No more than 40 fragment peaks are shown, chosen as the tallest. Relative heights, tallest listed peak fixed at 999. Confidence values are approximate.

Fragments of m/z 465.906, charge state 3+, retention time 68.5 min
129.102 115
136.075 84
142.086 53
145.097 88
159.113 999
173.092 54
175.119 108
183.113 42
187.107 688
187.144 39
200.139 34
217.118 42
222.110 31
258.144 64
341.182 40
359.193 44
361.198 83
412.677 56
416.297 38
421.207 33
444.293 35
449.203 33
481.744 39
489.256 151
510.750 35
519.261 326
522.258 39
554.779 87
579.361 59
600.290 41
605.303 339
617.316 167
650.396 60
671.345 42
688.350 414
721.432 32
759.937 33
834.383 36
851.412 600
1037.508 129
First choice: SVTAK[Carboxymethyl]YAQQWR (medium, 75%)
Neutral mass: 1394.696 Da
Marked peaks: 175.119 (y1), 361.198 (y2), 489.256 (y3), 617.316 (y4), 688.350 (y5), 851.412 (y6), 1037.508 (y7), 519.261 (y7²⁺), 554.779 (y8²⁺), 605.303 (y9²⁺), 187.107 (b2), 359.193 (b4), 600.290 (y4-NH3), 834.383 (y6-NH3), 510.750 (y7-NH3²⁺), 341.182 (b4-H2O), 159.113 (a2), 145.097 (internal-TA-CO), 173.092 (internal-TA), 258.144 (internal-AK[Carboxymethyl]), 421.207 (internal-AK[Carboxymethyl]Y), 522.258 (internal-TAK[Carboxymethyl]Y), 136.075 (Y immonium)

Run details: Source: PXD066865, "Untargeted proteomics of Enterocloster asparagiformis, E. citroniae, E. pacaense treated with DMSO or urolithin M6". Digestion protease: trypsin. Acquisition instrument: Orbitrap Fusion.